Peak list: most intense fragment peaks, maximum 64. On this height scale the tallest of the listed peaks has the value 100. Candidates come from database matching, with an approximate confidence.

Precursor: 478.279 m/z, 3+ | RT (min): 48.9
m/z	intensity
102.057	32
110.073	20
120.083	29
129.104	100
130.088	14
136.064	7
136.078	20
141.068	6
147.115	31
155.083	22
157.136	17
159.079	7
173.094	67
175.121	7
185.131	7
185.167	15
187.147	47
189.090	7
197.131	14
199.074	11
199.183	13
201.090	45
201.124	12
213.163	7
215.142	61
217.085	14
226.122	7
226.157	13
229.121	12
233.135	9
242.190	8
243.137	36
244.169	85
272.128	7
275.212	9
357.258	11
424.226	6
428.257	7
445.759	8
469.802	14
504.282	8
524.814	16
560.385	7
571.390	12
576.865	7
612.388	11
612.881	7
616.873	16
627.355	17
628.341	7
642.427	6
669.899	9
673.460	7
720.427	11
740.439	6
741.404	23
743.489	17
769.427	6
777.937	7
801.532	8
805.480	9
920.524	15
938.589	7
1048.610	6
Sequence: AEALKDYATLLPK
Estimated confidence: 99%
PTMs: none | Calculated monoisotopic mass: 1431.7973 Da | Stretches of unproven order: A1-E2, T9-L10
Peak assignments:
102.057,immonium E
129.104,y1-H2O
130.088,y1-NH3
136.078,immonium Y
147.115,y1
173.094,a2
201.090,b2
226.157,y2-H2O
244.169,y2
272.128,b3
357.258,y3
428.257,int ALKD
524.814,y9^2
571.390,y5
616.873,y11^2
628.341,b6
642.427,y6
920.524,y8
1048.610,y9

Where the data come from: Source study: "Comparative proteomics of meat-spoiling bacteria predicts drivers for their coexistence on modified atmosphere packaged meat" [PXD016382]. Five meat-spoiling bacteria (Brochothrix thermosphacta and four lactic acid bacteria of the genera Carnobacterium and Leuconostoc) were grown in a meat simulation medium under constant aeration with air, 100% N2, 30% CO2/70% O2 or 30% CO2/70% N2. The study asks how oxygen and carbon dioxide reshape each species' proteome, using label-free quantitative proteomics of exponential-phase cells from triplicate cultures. Conditions of this sample: material: bacterial cells; medium: meat simulation medium; time: exponential growth phase. Proteolysis: trypsin. The instrument was Q Exactive HF-X, and the fragmentation method was HCD.